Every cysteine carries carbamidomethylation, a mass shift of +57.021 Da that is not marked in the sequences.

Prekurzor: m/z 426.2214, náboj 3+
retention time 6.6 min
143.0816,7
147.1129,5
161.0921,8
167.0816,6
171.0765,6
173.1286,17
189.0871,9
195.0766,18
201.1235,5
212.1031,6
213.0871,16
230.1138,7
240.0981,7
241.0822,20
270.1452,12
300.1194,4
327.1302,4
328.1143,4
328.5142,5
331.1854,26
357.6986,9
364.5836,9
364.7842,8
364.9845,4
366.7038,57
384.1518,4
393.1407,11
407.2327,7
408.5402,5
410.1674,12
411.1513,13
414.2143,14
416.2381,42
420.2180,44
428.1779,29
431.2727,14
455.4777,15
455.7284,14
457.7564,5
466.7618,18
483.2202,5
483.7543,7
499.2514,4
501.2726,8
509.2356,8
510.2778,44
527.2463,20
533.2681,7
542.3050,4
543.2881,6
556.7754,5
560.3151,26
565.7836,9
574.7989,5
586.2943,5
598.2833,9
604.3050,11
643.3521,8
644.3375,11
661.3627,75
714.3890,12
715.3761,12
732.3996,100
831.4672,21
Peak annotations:
y6	732.3996
y5	661.3627
y6 2+	366.7038
y9 2+	510.2778
parent-H2O 3+	420.2180
y7 2+	416.2381
b4-H2O	428.1779
y5 2+	331.1854
y4	560.3151
y7	831.4672
b2-NH3	241.0822
b5-H2O	527.2463
y8 2+	466.7618
int TV-CO	173.1286
y3	431.2727
y6-NH3	715.3761
y6-H2O	714.3890
y5-NH3	644.3375
int ST	189.0871
y6-H2O 2+	357.6986
b6-H2O	598.2833
int ST-CO	161.0921
y5-H2O	643.3521
y9-H2O 2+	501.2726
b2-H2O	240.0981
a2	230.1138
y7-H2O 2+	407.2327
int ST-H2O	171.0765
y4-NH3	543.2881
y1	147.1129
int TV	201.1235
y8-H2O 2+	457.7564
y10 2+	574.7989
b10-H2O 2+	556.7754
y4-H2O	542.3050
b3-NH3	328.1143
b3-H2O	327.1302
Matches:
1. QESTVATERQK | almost certain
Elemental formula: C51H89N17O21; Calculated monoisotopic mass: 1275.6419 Da; Mass error: +0.4 ppm; Explained intensity: 75%; Bonds covered: 9 of 10; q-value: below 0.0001; Neutral mass: 1275.642 Da

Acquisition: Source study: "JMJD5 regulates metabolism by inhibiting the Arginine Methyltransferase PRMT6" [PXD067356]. Species in the dataset: Homo sapiens and Mus musculus. Recorded for this sample: genotype: JMJD5 wild type. Proteolytic enzyme: trypsin. Acquisition: HCD on Orbitrap Fusion Lumos.